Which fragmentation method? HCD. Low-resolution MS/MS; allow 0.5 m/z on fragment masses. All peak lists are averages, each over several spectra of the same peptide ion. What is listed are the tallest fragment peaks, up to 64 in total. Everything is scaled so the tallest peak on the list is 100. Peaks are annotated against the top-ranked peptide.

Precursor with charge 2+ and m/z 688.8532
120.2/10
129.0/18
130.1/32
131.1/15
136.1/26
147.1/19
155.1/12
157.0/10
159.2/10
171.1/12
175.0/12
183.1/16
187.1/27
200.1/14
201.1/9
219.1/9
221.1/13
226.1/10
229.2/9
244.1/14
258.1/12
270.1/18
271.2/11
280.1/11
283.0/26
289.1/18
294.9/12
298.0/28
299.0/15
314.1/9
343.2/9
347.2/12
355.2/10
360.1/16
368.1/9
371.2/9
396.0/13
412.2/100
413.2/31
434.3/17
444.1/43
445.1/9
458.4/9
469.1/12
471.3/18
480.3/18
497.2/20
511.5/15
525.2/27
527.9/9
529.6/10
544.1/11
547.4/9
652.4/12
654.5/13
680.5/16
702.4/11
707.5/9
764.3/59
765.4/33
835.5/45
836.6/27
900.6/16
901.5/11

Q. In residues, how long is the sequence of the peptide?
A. 12 amino acid residues.

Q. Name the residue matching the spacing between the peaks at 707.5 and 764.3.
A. That is a gap of 56.8, so it matches glycine (G) (residue mass 57.0).

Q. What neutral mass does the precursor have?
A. 1375.692 Da, from (m/z − 1.00728) × 2.

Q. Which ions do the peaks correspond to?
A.
m/z 147.1: y1 +K
m/z 347.2: y3 +SL
m/z 434.3: y4 +S
m/z 547.4: y5 +L
m/z 707.5: y6 +C[+57.0215]
m/z 764.3: y7 +G
m/z 835.5: y8 +A
m/z 129.0: y1-18
m/z 130.1: y1-17
m/z 298.0: b2-17
m/z 412.2: b3-17
m/z 525.2: b4-17
m/z 652.4: b6-18
m/z 159.2: imm. W
m/z 413.2: b3-17 isotope
m/z 765.4: y7 isotope
m/z 836.6: y8 isotope

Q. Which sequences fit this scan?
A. QWNLAGC[+57.0215]LSSLK 99%

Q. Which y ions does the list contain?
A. y1, y3, y4, y5, y6, y7 and y8.

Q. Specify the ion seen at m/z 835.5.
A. The ion y8 accounts for m/z 835.5: the last 8 residues (AGCLSSLK), charge 1+.

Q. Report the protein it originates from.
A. Methionine S-methyltransferase (MMT1, Q8W519), residues 888 to 899.